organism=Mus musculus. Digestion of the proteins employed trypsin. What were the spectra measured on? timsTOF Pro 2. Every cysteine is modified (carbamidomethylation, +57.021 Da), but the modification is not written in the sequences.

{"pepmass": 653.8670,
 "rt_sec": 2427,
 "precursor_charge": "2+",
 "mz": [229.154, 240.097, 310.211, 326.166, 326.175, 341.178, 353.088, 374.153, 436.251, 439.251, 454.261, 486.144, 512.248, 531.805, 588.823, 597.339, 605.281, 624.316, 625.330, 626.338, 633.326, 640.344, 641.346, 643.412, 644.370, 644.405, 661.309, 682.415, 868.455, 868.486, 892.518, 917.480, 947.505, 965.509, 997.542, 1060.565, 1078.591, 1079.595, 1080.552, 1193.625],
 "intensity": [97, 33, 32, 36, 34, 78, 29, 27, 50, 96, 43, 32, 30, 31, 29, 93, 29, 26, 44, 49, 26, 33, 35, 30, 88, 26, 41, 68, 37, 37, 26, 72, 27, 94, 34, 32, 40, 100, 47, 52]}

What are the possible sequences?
{"LPVEWPDKLPL": 0.99}

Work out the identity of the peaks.
229.15 (y2), 682.42 (y6), 868.49 (y7), 997.54 (y8), 597.34 (y10++), 310.21 (b3), 439.25 (b4), 625.33 (b5), 965.51 (b8), 1078.59 (b9), 1079.60 (y9-NH3), 588.82 (y10-NH3++), 947.51 (b8-H2O), 1060.57 (b9-H2O), 512.25 (internal PVEW)

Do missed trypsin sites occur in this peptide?
It contains 1, located after K8.

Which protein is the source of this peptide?
Prostaglandin reductase 1 (Ptgr1, Q91YR9), residues 105 to 115.

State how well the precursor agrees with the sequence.
The calculated m/z comes out at 653.8739, for an error of -10.6 ppm.